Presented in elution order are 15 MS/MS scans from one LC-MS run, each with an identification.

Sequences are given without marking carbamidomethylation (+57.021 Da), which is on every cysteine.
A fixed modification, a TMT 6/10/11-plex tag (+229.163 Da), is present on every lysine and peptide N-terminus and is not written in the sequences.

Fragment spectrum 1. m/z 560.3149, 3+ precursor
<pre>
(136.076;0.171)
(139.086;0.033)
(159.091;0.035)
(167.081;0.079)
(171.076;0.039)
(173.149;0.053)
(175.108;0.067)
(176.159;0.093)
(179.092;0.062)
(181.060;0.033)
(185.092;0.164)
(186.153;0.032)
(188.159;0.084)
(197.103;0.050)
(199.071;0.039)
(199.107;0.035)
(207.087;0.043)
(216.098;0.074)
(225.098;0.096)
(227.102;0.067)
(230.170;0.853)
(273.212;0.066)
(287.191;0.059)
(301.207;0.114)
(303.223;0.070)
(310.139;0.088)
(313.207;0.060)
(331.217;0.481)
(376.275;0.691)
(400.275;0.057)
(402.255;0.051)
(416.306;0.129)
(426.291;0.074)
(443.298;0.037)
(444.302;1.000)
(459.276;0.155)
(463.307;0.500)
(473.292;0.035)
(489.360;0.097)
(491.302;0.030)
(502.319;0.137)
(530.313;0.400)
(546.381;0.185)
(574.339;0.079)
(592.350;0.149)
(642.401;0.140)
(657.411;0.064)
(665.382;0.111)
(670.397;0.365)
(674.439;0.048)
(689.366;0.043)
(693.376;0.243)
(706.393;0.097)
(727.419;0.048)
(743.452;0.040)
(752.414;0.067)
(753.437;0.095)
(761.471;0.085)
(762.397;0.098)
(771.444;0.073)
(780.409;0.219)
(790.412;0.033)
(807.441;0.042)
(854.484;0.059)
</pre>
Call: ATGAYSHSQGIK at M+1 (prob. 99%)
Modifications: only the fixed ones; Explained intensity: 44%; Neutral mass: 1677.923 Da (M+1 peak); Order not shown by the fragments: none
Peak annotations:
136.076 immonium Y
230.170 tag ion
273.212 a1+
301.207 b1+
376.275 y1+
402.255 b2+
459.276 b3+
489.360 y2+
502.319 a4+
530.313 b4+
546.381 y3+
657.411 y4-NH3+
665.382 a5+
674.439 y4+
689.366 y11++
693.376 b5+
752.414 a6+
761.471 y5+
762.397 b6-H2O+
780.409 b6+

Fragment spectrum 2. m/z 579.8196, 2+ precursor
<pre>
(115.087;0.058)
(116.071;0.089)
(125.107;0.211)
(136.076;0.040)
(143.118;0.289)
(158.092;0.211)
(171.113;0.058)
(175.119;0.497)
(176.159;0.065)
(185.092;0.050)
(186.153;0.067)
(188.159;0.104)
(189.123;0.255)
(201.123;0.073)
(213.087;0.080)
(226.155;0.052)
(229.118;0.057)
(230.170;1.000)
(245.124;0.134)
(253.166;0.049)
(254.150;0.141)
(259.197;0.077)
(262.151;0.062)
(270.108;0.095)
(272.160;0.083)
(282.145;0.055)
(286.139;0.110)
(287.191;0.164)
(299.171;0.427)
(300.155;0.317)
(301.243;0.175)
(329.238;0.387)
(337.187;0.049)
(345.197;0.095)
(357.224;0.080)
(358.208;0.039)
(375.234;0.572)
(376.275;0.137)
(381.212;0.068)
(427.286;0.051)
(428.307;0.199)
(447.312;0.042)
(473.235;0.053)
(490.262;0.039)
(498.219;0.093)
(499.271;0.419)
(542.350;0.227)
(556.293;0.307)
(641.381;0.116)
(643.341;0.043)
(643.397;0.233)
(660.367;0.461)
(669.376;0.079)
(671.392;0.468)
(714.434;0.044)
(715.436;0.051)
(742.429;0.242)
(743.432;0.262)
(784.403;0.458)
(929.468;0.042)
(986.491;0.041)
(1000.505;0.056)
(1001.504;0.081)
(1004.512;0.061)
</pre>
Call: GPN[Deamidated]GLDLSR (prob. 99%)
Modifications: deamidation on N3; Explained intensity: 48%; Neutral mass: 1157.625 Da; Order not shown by the fragments: P2-N3
Peak annotations:
158.092 y1-NH3+
175.119 y1+
230.170 tag ion
245.124 y2-NH3+
259.197 a1+
262.151 y2+
270.108 int. PN[Deamidated]G
286.139 int. N[Deamidated]GL
287.191 b1+
357.224 y3-H2O+
358.208 y3-NH3+
375.234 y3+
473.235 y4-NH3+
490.262 y4+
498.219 int. PN[Deamidated]GLD
499.271 b3+
556.293 b4+
641.381 a5+
643.341 y6-NH3+
660.367 y6+
669.376 b5+
784.403 b6+

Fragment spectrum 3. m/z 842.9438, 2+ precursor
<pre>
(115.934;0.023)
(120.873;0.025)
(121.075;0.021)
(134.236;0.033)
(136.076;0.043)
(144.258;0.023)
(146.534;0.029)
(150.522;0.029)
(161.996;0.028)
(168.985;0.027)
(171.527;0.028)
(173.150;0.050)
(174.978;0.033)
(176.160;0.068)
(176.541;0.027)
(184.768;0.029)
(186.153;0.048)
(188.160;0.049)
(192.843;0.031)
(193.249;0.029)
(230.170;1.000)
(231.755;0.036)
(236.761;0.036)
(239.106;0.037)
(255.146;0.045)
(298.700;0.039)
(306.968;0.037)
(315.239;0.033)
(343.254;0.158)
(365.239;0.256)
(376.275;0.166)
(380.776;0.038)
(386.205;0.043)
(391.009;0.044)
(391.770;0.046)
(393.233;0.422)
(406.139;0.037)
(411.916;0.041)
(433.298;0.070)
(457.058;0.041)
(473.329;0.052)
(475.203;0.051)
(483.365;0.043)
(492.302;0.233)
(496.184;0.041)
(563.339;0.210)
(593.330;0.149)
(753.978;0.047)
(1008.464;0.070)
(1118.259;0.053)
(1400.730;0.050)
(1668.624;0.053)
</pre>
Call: YVAIGNEDCGK at M+1 (prob. 99%)
Modifications: only the fixed ones; Explained intensity: 60%; Neutral mass: 1683.873 Da (M+1 peak); Order not shown by the fragments: G5-D8
Peak annotations:
136.076 immonium Y
230.170 tag ion
365.239 a1+
376.275 y1+
393.233 b1+
433.298 y2+
492.302 b2+
563.339 b3+
593.330 y3+
1008.464 y7+

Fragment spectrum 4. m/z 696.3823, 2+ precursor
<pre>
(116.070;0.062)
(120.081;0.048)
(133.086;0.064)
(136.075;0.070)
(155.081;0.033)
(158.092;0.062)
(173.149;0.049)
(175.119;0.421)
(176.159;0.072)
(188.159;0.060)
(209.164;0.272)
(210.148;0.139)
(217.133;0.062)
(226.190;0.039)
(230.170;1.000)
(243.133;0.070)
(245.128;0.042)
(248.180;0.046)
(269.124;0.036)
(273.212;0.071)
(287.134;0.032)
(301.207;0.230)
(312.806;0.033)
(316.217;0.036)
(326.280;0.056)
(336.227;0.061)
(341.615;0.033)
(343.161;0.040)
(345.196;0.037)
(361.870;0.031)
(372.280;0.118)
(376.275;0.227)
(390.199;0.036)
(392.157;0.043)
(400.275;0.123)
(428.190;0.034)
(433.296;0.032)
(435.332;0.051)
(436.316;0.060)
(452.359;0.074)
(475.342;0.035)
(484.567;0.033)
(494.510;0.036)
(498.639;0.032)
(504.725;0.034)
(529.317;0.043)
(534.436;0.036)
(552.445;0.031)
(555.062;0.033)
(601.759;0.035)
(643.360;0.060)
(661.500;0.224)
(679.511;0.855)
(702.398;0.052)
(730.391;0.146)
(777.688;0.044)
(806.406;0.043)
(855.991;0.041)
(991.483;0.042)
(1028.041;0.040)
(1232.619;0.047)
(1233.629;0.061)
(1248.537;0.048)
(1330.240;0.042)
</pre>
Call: AVENSPFLER at M+1 (prob. 99%)
Modifications: only the fixed ones; Explained intensity: 41%; Neutral mass: 1390.750 Da (M+1 peak); Order not shown by the fragments: P6-E9
Peak annotations:
120.081 immonium F
158.092 y1-NH3+
175.119 y1+
230.170 tag ion
273.212 a1+
287.134 y2-NH3+
301.207 b1+
343.161 int. VEN
372.280 a2+
390.199 int. FLE
400.275 b2+
529.317 b3+
643.360 b4+
702.398 a5+
730.391 b5+
991.483 y8+

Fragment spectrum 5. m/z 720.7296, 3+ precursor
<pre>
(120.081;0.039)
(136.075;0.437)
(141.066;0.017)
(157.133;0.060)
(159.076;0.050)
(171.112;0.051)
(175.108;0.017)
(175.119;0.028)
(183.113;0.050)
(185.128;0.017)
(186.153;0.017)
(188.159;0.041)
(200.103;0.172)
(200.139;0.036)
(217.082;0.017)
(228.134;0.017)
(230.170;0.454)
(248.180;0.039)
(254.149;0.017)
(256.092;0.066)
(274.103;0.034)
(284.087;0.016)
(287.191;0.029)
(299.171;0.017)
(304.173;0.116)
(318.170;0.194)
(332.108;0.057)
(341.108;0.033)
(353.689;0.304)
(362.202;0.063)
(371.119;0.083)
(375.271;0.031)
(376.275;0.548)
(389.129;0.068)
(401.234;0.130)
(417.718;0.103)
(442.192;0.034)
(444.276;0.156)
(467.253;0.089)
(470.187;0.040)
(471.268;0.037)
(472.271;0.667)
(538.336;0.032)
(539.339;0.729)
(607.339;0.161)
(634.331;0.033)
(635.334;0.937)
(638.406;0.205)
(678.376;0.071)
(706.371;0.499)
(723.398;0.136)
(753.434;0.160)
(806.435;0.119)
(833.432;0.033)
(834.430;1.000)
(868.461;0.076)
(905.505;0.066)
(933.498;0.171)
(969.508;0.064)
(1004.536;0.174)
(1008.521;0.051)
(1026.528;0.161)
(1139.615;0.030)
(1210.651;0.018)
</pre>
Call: GNAYAQIAIGTDDVYK at M+3 (prob. 99%)
Modifications: only the fixed ones; Explained intensity: 78%; Neutral mass: 2159.167 Da (M+3 peak); Order not shown by the fragments: none
Peak annotations:
136.075 immonium Y
141.066 int. GT-H2O
157.133 int. IA-CO
159.076 int. GT
171.112 int. IG
185.128 int. IA
200.103 int. AQ
217.082 int. TD
230.170 tag ion
256.092 int. GTD-H2O
274.103 int. GTD
287.191 b1+
332.108 int. TDD
376.275 y1+
389.129 int. GTDD
401.234 b2+
444.276 a3+
472.271 b3+
539.339 y2+
607.339 a4+
635.334 b4+
638.406 y3+
678.376 a5+
706.371 b5+
753.434 y4+
806.435 a6+
834.430 b6+
868.461 y5+
969.508 y6+
1008.521 y7-H2O+
1026.528 y7+
1139.615 y8+
1210.651 y9+

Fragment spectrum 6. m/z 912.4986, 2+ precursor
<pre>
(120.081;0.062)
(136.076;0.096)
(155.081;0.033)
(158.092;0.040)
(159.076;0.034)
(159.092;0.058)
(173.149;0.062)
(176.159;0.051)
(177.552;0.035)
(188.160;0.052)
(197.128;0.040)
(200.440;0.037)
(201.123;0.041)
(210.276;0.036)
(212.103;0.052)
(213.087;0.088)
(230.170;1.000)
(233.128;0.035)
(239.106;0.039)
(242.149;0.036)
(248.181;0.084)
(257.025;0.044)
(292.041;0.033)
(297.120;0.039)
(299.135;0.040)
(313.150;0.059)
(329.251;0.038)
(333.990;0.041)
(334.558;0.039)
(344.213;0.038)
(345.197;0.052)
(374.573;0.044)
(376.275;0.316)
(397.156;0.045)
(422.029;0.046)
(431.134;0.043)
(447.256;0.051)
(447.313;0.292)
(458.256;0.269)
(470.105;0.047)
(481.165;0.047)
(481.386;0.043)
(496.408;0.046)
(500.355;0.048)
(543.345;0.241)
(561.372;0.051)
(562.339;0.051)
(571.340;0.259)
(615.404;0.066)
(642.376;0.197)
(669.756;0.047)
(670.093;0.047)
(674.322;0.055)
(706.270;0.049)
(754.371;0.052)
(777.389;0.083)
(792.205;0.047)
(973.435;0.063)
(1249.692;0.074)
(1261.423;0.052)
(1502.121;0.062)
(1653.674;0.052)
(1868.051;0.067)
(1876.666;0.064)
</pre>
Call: NGGIAPGGFNFDAK at M+1 (prob. 99%)
Modifications: only the fixed ones; Explained intensity: 52%; Neutral mass: 1822.983 Da (M+1 peak); Order not shown by the fragments: P6-F11
Peak annotations:
120.081 immonium F
212.103 int. PGG
230.170 tag ion
242.149 int. GIA
344.213 b1+
376.275 y1+
447.313 y2+
458.256 b3+
543.345 a4+
562.339 y3+
571.340 b4+
642.376 b5+

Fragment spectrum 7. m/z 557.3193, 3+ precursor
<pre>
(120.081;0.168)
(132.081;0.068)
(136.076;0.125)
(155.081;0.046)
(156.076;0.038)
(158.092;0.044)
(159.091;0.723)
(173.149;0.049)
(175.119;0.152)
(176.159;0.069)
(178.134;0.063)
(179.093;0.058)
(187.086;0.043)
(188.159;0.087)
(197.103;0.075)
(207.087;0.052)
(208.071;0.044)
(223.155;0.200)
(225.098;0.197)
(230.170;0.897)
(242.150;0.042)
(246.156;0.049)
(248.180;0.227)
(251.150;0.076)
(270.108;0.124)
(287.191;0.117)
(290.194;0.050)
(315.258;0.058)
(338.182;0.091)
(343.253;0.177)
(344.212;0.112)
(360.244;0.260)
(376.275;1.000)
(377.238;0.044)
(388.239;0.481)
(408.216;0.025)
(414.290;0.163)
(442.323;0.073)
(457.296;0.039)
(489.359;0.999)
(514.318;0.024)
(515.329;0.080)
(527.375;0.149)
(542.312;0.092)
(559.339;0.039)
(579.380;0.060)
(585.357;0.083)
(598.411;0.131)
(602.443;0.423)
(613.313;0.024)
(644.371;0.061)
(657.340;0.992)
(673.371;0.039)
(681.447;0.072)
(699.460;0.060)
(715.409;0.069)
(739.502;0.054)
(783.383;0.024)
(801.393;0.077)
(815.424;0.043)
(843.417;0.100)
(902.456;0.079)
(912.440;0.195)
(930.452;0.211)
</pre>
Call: GTPGDWSHIIK at M+1 (prob. 99%)
Modifications: only the fixed ones; Explained intensity: 72%; Neutral mass: 1668.936 Da (M+1 peak); Order not shown by the fragments: P3-G4
Peak annotations:
155.081 int. PG
159.091 immonium W
197.103 int. SH-CO
207.087 int. SH-H2O
223.155 int. HI-CO
225.098 int. SH
230.170 tag ion
251.150 int. HI
270.108 int. PGD
287.191 b1+
338.182 int. SHI
360.244 a2+
376.275 y1+
388.239 b2+
457.296 a3+
489.359 y2+
514.318 a4+
542.312 b4+
602.443 y3+
657.340 b5+
739.502 y4+
815.424 a6+
843.417 b6+
902.456 a7+
912.440 b7-H2O+
930.452 b7+

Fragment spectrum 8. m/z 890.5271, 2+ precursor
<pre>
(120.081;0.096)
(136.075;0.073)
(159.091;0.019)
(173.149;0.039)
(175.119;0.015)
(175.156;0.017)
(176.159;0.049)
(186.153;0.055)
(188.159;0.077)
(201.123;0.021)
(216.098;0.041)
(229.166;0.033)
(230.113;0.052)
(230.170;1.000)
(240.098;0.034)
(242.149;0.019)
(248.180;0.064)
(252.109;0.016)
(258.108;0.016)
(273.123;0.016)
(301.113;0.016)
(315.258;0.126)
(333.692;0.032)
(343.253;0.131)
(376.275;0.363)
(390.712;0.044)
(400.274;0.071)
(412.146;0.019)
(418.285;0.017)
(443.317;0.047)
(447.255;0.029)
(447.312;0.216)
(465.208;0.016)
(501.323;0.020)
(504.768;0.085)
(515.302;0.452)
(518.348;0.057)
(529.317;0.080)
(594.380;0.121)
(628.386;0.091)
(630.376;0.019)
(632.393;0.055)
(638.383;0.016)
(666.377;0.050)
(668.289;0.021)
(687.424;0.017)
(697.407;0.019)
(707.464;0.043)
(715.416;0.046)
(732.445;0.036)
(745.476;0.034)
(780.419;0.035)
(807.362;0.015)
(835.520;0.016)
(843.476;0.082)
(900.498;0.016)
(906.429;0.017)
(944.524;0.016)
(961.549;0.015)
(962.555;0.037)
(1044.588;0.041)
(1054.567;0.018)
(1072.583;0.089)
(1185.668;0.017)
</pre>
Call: LGDLSQTQIFAK at M+1 (prob. 99%)
Modifications: only the fixed ones; Explained intensity: 70%; Neutral mass: 1779.040 Da (M+1 peak); Order not shown by the fragments: none
Peak annotations:
120.081 immonium F
201.123 int. LS
216.098 int. SQ
230.113 int. QT
230.170 tag ion
242.149 int. QI
315.258 a1+
343.253 b1+
376.275 y1+
400.274 b2+
447.312 y2+
515.302 b3+
594.380 y3+
628.386 b4+
687.424 a5+
697.407 b5-H2O+
707.464 y4+
715.416 b5+
835.520 y5+
843.476 b6+
944.524 b7+
1044.588 a8+
1054.567 b8-H2O+
1072.583 b8+
1185.668 b9+

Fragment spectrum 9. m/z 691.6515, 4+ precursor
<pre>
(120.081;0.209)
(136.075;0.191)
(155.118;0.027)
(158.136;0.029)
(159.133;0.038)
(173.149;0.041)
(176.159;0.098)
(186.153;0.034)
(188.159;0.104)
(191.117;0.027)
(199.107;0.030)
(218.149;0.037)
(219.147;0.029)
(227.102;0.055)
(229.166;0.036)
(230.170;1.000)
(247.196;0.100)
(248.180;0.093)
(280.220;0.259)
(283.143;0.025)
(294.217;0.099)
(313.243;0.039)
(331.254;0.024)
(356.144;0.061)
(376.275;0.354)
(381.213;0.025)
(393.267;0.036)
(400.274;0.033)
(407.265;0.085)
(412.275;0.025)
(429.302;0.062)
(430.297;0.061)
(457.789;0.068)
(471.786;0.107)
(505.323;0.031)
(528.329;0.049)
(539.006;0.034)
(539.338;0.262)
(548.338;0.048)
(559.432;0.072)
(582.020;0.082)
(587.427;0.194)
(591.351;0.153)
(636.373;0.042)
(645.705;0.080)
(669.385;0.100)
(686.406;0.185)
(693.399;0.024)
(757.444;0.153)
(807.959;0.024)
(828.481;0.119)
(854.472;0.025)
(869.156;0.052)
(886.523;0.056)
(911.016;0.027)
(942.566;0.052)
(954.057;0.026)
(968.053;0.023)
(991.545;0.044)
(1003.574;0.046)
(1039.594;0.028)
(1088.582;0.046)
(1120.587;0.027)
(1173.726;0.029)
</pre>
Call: KPEEITKEEYAAFYK at M+1 (prob. 99%)
Modifications: only the fixed ones; Explained intensity: 70%; Neutral mass: 2762.577 Da (M+1 peak); Order not shown by the fragments: P2-E3, T6-K7
Peak annotations:
120.081 immonium F
136.075 immonium Y
199.107 int. PE-CO
227.102 int. PE
230.170 tag ion
294.217 b1++
356.144 int. PEE
376.275 y1+
407.265 b3++
471.786 b4++
505.323 b7+++
528.329 b5++
539.338 y2+
548.338 b8+++
559.432 a1+
587.427 b1+
591.351 b9+++
645.705 b10+++
669.385 b11+++
686.406 y3+
757.444 y4+
828.481 y5+
854.472 y10++
886.523 b9++
911.016 y11++
942.566 b4+
968.053 b10++
991.545 y6+
1003.574 b11++
1088.582 y14++
1120.587 y7+

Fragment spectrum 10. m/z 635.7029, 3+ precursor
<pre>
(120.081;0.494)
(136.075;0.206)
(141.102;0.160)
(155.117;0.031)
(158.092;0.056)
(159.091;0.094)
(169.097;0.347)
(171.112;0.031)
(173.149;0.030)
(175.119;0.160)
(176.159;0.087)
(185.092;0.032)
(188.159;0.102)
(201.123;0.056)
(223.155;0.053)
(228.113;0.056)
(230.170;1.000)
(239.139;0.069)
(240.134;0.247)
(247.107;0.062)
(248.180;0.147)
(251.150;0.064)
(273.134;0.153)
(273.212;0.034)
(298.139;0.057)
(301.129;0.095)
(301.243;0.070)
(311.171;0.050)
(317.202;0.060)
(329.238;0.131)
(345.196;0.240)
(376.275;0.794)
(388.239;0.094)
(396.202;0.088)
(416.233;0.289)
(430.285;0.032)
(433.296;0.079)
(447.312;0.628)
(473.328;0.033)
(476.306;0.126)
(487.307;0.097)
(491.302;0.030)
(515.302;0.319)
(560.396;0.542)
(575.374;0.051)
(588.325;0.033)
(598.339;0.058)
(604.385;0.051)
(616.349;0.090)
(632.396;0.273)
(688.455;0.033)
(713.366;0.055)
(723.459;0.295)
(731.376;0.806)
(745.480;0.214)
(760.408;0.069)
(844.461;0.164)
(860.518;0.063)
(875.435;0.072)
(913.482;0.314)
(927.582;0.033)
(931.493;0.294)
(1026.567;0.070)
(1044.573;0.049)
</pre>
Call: DAVTDLSLHYLAK at M+1 (prob. 99%)
Modifications: only the fixed ones; Explained intensity: 65%; Neutral mass: 1904.087 Da (M+1 peak); Order not shown by the fragments: none
Peak annotations:
136.075 immonium Y
171.112 int. AV
201.123 int. VT
223.155 int. LH-CO
230.170 tag ion
251.150 int. LH
273.134 int. HY-CO
301.129 int. HY
317.202 a1+
345.196 b1+
376.275 y1+
388.239 a2+
416.233 b2+
430.285 y2-NH3+
447.312 y2+
487.307 y6++
515.302 b3+
560.396 y3+
598.339 b4-H2O+
616.349 b4+
713.366 b5-H2O+
723.459 y4+
731.376 b5+
844.461 b6+
860.518 y5+
913.482 b7-H2O+
931.493 b7+
1026.567 b8-H2O+
1044.573 b8+

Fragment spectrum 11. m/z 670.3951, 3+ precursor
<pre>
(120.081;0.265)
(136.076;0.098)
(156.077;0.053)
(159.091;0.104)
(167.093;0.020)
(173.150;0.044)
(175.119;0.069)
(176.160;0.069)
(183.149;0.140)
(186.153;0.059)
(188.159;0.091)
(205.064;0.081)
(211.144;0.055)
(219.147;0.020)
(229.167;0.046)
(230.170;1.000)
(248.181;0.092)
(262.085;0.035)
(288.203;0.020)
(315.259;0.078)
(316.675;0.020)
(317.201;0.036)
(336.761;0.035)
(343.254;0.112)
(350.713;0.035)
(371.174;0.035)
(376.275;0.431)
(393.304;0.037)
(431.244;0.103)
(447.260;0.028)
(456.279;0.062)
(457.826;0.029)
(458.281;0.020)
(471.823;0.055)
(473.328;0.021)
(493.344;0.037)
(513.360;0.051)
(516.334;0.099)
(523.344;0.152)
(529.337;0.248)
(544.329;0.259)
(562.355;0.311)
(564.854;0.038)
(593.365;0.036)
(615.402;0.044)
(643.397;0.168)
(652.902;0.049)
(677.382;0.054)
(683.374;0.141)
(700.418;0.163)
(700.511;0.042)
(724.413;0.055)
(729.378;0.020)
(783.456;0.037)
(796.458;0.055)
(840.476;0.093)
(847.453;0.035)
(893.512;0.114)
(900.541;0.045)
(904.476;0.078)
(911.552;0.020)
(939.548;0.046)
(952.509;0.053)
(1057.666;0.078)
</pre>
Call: SNLVGMGIIPLCFK at M+2 (prob. 99%)
Modifications: only the fixed ones; Explained intensity: 51%; Neutral mass: 2008.163 Da (M+2 peak); Order not shown by the fragments: M6-I9
Peak annotations:
120.081 immonium F
230.170 tag ion
317.201 b1+
371.174 int. PLC
376.275 y1+
431.244 b2+
447.260 y5++
516.334 a3+
523.344 y2+
544.329 b3+
615.402 a4+
643.397 b4+
683.374 y3+
700.418 b5+
796.458 y4+
893.512 y5+

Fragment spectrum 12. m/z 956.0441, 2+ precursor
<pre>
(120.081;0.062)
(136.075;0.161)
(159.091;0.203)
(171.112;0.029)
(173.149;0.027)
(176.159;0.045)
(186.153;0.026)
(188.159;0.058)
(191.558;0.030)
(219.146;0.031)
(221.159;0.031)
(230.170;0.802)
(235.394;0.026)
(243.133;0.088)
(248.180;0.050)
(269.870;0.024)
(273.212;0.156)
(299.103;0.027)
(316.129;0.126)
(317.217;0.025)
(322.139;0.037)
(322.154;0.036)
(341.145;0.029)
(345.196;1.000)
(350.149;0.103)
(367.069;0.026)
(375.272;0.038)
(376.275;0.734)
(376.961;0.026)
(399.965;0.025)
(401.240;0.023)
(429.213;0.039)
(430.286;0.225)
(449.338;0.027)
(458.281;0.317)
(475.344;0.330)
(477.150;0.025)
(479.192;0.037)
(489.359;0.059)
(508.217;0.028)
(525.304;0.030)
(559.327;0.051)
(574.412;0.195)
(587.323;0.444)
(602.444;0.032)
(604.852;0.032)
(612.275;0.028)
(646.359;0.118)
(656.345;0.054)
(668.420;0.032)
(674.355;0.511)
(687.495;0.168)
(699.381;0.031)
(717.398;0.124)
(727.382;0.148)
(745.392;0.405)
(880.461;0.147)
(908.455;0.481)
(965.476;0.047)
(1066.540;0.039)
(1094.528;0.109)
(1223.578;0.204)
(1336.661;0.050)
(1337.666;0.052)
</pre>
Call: DIESAYWELVVK at M+1 (prob. 99%)
Modifications: only the fixed ones; Explained intensity: 87%; Neutral mass: 1910.074 Da (M+1 peak); Order not shown by the fragments: none
Peak annotations:
136.075 immonium Y
159.091 immonium W
230.170 tag ion
243.133 int. IE
316.129 int. WE
322.139 int. SAY
322.154 int. YW-CO
345.196 b1+
350.149 int. YW
376.275 y1+
429.213 int. WEL
430.286 a2+
458.281 b2+
475.344 y2+
479.192 int. YWE
508.217 int. SAYW
559.327 a3+
574.412 y3+
587.323 b3+
646.359 a4+
656.345 b4-H2O+
674.355 b4+
687.495 y4+
717.398 a5+
727.382 b5-H2O+
745.392 b5+
880.461 a6+
908.455 b6+
1066.540 a7+
1094.528 b7+
1223.578 b8+
1336.661 b9+
1337.666 b9+ iso1

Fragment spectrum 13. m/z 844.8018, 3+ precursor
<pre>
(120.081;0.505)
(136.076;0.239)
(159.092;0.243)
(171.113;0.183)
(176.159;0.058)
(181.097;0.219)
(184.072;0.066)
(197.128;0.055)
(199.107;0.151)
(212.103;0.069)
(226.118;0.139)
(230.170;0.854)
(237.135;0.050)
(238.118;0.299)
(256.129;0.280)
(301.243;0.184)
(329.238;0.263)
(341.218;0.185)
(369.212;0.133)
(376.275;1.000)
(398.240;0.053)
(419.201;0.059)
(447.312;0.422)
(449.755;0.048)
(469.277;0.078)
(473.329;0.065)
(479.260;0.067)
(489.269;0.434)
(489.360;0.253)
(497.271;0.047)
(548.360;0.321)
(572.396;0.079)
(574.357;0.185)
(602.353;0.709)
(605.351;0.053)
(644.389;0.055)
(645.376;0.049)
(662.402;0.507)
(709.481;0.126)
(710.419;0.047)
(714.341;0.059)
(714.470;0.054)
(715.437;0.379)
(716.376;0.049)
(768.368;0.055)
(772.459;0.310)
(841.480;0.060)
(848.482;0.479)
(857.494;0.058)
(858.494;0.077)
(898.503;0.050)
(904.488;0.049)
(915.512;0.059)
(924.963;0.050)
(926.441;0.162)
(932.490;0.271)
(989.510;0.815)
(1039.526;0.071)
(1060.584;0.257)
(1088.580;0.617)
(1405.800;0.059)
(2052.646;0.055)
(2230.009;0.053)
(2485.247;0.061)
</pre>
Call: VCLLGCGVPTGLGAVWNTAK at M+1 (prob. 99%)
Modifications: only the fixed ones; Explained intensity: 76%; Neutral mass: 2531.384 Da (M+1 peak); Order not shown by the fragments: P9-V15
Peak annotations:
159.092 immonium W
171.113 int. LG
181.097 int. PT-H2O
197.128 int. VP
199.107 int. PT
230.170 tag ion
238.118 int. PTG-H2O
256.129 int. PTG
301.243 a1+
329.238 b1+
341.218 int. LGAV
369.212 int. PTGL
376.275 y1+
447.312 y2+
489.269 b2+
497.271 int. PTGLGA
548.360 y3+
574.357 a3+
602.353 b3+
644.389 y4-H2O+
645.376 y4-NH3+
662.402 y4+
715.437 b4+
772.459 b5+
848.482 y5+
904.488 a6+
932.490 b6+
989.510 b7+
1060.584 a8+
1088.580 b8+

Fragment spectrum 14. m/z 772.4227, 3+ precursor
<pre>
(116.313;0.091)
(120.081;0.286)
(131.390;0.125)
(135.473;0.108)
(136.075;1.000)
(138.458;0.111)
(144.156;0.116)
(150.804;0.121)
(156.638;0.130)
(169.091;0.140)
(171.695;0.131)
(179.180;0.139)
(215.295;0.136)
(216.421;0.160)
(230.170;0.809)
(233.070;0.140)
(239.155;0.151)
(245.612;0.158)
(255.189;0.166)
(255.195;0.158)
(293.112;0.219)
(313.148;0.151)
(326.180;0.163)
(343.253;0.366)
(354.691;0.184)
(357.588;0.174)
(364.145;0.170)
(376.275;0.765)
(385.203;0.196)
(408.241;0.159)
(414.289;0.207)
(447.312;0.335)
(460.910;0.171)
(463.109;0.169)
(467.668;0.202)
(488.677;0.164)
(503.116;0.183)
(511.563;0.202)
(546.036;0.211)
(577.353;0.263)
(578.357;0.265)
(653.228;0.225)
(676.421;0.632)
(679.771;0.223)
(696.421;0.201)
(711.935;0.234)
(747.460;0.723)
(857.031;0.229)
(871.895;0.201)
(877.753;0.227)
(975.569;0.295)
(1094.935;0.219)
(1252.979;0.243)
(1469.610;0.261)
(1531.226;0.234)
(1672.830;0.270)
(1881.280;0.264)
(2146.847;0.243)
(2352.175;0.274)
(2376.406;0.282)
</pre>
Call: LAYVALDYEQELETAK at M+1 (prob. 90%); LAYVALDYEQ[Deamidated]ELETAK (prob. 10%)
Modifications: only the fixed ones; Explained intensity: 38%; Neutral mass: 2314.246 Da (M+1 peak); Order not shown by the fragments: L6-D7, Y8-T14
Peak annotations, assuming the first:
136.075 immonium Y
230.170 tag ion
343.253 b1+
376.275 y1+
414.289 b2+
447.312 y2+
577.353 b3+
578.357 b3+ iso1
676.421 b4+
747.460 b5+
975.569 b7+

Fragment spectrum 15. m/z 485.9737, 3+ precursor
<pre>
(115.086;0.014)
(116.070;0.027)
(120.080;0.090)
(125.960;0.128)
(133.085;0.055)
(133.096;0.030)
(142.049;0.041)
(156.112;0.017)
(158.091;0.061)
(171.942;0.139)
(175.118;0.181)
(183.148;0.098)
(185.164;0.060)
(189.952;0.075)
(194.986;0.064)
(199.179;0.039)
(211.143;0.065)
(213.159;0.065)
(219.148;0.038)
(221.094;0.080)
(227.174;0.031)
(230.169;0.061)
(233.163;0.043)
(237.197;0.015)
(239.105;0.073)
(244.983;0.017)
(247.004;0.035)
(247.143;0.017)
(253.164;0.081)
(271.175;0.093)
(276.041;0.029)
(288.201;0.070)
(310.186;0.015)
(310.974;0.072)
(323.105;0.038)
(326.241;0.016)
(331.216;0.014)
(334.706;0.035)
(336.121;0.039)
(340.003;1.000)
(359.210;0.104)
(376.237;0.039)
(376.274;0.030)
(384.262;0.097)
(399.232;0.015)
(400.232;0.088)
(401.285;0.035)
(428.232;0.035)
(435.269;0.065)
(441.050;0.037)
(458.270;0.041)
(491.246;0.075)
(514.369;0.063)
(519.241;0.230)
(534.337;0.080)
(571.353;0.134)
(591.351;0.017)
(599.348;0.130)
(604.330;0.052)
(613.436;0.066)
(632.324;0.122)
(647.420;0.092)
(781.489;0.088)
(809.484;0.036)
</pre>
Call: ECLPLVLIIR at M+1 (prob. 99%)
Modifications: only the fixed ones; Explained intensity: 27%; Neutral mass: 1454.899 Da (M+1 peak); Order not shown by the fragments: P4-L5
Peak annotations:
158.091 y1-NH3+
175.118 y1+
230.169 tag ion
271.175 y2-NH3+
288.201 y2+
326.241 int. LVL
331.216 a1+
359.210 b1+
384.262 y3-NH3+
401.285 y3+
491.246 a2+
514.369 y4+
519.241 b2+
604.330 a3+
613.436 y5+
632.324 b3+

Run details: Peptides were generated by digestion with trypsin. MS instrument: Q Exactive | fragmentation: HCD.